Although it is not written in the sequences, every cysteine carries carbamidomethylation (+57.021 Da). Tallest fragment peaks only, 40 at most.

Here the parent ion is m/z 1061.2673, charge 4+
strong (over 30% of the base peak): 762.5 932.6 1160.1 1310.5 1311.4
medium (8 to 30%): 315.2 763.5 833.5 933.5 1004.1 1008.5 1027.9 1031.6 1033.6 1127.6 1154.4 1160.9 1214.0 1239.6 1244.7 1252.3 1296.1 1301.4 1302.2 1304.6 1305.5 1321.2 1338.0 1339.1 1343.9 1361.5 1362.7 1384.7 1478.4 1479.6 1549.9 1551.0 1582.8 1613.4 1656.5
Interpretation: NVQFNYPHTSVTDVTQNNFHNYFGGSEIVVAGKFDPAK
Match probability: 0.90
Modifications: none | Molecular formula: C192H277N51O59 | Bonds covered: 11 of 37 | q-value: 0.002 | Observed mass: 4241.040 Da | Order not fixed by the main ion series: N1-Q3, Y6-V11, T12-F23, G24-E27, G32-D35, P36-K38
Assigned peaks: y3 315.2; y7 762.5; y7 iso1 763.5; y8 833.5; y9 932.6; y9 iso1 933.5; y10 1031.6; b27³⁺ 1033.6; y11-NH3 or y31³⁺ 1127.6; y33³⁺ 1214.0; y34³⁺ 1252.3; y35³⁺ 1301.4; b22-H2O²⁺ 1302.2; y36³⁺ or y13-NH3 1343.9; b23²⁺ 1384.7; y27²⁺ 1478.4; b27²⁺ 1549.9

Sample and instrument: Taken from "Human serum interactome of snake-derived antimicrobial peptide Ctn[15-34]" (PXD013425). The sample was prepared from Homo sapiens. The proteins had been digested by trypsin. Instrument: LTQ Orbitrap Velos; fragmentation: CID. Fragment m/z values are accurate only to about 0.5.